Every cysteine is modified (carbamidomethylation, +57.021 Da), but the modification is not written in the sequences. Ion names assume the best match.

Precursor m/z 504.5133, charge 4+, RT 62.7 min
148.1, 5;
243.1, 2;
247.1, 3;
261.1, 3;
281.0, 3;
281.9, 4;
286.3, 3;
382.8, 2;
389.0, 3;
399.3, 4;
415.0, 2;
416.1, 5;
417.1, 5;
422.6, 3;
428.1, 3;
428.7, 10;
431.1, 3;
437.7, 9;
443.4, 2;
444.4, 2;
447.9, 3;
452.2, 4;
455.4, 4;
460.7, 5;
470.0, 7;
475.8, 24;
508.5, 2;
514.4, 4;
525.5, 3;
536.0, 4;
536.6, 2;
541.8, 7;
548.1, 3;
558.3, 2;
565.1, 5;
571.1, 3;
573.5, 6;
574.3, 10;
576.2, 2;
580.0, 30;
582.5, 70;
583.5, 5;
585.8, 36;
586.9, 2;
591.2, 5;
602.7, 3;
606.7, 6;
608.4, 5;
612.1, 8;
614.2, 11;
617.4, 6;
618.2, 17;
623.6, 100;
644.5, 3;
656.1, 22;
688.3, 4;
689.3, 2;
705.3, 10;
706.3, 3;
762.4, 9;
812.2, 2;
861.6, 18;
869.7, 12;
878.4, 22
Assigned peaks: {"y1 +E": 148.1, "y2 +L": 261.1, "y5 +DTN": 591.2, "y6 +N": 705.3, "b11^2": 582.5, "b12^2 +F": 656.1, "b12^3": 437.7, "b13^3 +N": 475.8, "b16^2 +DTN": 878.4, "b16^3": 585.8, "b17^3 +L": 623.6, "y2-H2O": 243.1, "y6 isotope": 706.3}
Peptide: TGKVRHIGLSNFNDTNLE
How sure: 0.90
PTMs: none | Formula: C86H139N27O29 | Monoisotopic mass: 2014.0232 Da | Error: +0.4 ppm | Explained intensity: 53% | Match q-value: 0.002 | From protein: Uncharacterized oxidoreductase C26F1.07 (SPAC26F1.07, Q10494) | Protein's organism: Schizosaccharomyces pombe

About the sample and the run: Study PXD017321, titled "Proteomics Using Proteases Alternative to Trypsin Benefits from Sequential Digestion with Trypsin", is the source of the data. Source organism: Schizosaccharomyces pombe OY26. The sample: strain: oy26; material: whole cell lysate; extract: in-gel digest with GluC. Digestion protease: Glu-C. Instrument used: LTQ Orbitrap Elite. Fragmentation used: CID. Fragments were measured at unit resolution, so match them within 0.5 m/z.